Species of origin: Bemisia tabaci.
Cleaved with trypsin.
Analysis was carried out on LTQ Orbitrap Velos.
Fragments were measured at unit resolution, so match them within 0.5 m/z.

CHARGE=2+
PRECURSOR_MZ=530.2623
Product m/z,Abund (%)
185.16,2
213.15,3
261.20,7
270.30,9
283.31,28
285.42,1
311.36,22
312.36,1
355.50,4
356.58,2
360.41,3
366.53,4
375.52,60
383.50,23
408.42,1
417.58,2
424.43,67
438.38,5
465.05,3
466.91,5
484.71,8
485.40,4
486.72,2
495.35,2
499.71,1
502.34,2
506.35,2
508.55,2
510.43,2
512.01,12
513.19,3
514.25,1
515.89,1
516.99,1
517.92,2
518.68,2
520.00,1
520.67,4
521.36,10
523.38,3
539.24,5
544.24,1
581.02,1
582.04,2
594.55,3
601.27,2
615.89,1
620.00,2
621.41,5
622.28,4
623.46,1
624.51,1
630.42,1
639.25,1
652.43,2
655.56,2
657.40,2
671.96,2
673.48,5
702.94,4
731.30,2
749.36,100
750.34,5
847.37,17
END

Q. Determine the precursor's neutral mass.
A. With 1.00728 as the proton mass, (m/z − 1.00728) × 2 = 1058.510 Da.

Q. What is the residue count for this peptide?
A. It has 9 residues.

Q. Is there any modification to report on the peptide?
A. Yes. Modification(s): oxidation on M7.

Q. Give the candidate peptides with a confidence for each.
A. FYPLTGM[Oxidation]SK
How sure: 0.95

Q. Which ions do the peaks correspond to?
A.
749.36	y7+
375.52	y7++
283.31	a2+
311.36	b2+
270.30	y5++
539.24	y5+
438.38	y4+
750.34	y7+ 13C
652.43	y6+

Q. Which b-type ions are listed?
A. b2.

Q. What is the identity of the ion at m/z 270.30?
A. It is y5++ at m/z 270.30: the last 5 residues (TGMSK), charge 2+.

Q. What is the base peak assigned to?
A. The annotation at m/z 749.36 is y7+, which stands for the last 7 residues (PLTGMSK), charge 1+.